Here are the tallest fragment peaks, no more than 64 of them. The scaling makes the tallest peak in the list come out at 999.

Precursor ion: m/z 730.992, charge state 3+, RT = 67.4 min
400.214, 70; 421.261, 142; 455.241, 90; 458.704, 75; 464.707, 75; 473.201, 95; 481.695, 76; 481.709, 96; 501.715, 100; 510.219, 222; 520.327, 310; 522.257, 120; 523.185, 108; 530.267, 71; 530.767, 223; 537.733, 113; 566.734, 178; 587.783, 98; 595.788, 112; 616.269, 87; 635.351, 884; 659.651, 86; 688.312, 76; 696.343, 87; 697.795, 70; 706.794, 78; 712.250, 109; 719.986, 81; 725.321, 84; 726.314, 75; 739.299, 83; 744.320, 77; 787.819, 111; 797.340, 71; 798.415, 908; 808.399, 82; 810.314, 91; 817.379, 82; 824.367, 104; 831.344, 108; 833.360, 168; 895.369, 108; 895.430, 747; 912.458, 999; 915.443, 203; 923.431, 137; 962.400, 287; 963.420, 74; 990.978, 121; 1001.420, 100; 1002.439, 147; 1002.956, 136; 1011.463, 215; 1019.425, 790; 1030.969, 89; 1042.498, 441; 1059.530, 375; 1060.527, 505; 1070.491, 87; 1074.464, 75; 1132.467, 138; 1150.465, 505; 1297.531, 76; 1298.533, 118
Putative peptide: unidentified
Observed mass: 2189.954 Da

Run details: Species of origin: Adineta vaga. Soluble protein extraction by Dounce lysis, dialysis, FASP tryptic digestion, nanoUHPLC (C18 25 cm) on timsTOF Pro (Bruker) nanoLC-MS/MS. The protease used was trypsin. Mass spectrometer: timsTOF Pro.